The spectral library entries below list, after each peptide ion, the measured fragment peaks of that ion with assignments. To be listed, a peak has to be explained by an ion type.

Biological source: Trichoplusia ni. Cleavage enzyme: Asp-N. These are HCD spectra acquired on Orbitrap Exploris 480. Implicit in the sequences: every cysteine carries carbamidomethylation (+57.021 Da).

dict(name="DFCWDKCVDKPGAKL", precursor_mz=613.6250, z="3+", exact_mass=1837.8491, m_z=np.array([120.081, 132.102, 133.043, 159.092, 226.119, 235.108, 260.197, 263.103, 354.214, 423.134, 462.147, 485.309, 503.226, 590.241, 615.830, 708.870, 709.372, 728.432, 788.885, 789.387, 987.528, 1230.650]), height=np.array([2610, 1547, 4297, 605, 1637, 10000, 1055, 1381, 1147, 1465, 965, 3481, 516, 656, 651, 1000, 1290, 1307, 1870, 2128, 1281, 593]), assignment=["imm. F", "y1", "imm. C(cam)", "imm. W", "internal PGA", "a2", "y2", "b2", "internal KPGA", "b3", "internal CWD", "y5", "internal DKCV", "internal CWDK", "y11++", "y12++", "y12++ iso1", "y7", "y13++", "y13++ iso1", "y9", "y11"])
Match confidence: 99%

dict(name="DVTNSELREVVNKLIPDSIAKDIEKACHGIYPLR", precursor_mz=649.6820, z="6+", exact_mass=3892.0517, m_z=np.array([136.076, 175.119, 187.108, 188.102, 199.180, 215.102, 216.098, 227.175, 243.146, 300.119, 385.257, 428.246, 543.781, 548.319, 590.983, 607.829, 657.690, 661.405, 718.426, 728.382, 766.079, 786.405, 803.771, 804.104, 850.451, 855.483, 885.970, 986.024, 1015.514, 1043.542, 1083.560, 1086.558, 1092.067]), height=np.array([240, 515, 10000, 213, 393, 1760, 641, 225, 577, 302, 288, 656, 297, 953, 385, 493, 836, 223, 1387, 4021, 1202, 1533, 279, 536, 692, 592, 1449, 202, 280, 299, 214, 326, 1952]), assignment=["imm. Y", "y1", "a2", "internal TN-CO", "internal LI-CO", "b2", "internal TN", "internal LI", "internal NK", "internal PDS", "y3", "y7++", "y9++", "y4", "y15+++", "y10++", "y17+++", "y5", "y6", "y19+++", "y20+++", "y13++", "y21+++", "y21+++ iso1", "y14++", "y7", "y15++", "y17++", "y8", "y18++", "y19-NH3++", "y9", "y19++"])
Match confidence: 99%